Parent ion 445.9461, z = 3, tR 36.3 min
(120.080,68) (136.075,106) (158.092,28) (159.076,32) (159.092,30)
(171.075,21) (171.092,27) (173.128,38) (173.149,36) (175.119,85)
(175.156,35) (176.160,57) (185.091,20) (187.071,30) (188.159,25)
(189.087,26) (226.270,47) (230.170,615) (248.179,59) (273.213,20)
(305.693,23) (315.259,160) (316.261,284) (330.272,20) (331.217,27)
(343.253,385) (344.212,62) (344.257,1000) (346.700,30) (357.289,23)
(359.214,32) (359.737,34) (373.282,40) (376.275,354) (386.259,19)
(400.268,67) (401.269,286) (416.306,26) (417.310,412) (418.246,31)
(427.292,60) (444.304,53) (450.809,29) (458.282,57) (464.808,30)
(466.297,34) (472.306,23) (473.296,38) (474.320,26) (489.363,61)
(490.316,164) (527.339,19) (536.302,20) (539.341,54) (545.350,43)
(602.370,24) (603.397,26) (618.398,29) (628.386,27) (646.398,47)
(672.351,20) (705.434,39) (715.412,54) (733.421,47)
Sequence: [TMT6plex]-LTTTSLNK[TMT6plex]
Chance of being right: 99%
Other possibilities: none
Mods: a TMT 6/10/11-plex tag on the N-terminus and a TMT 6/10/11-plex tag on K8
Calculated mass: 1334.8175 Da
Error: -0.8 ppm
Explained intensity: 37%
Bonds covered: 7 of 7
Neutral mass: 1334.816 Da
Order not shown by the fragments: none
Identified fragments:
mz,ion
230.170,cleaved tag
343.253,b1+
376.275,y1+
490.316,y2+
315.259,a1+
715.412,b5-H2O+
444.304,b2+
646.398,b4+
733.421,b5+
545.350,b3+
705.434,a5+
473.296,y2-NH3+
618.398,a4+
628.386,b4-H2O+
416.306,a2+
603.397,y3+
472.306,y2-H2O+
527.339,b3-H2O+

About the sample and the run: Sample source (organism): Homo sapiens. Sample conditions: strain: SaOS-2; material: osteosarcoma cells; tmt mix: MST4 overexpression and empty vector control, three replicates each. The enzyme used for digestion was trypsin. MS instrument: Orbitrap Fusion | fragmentation: HCD.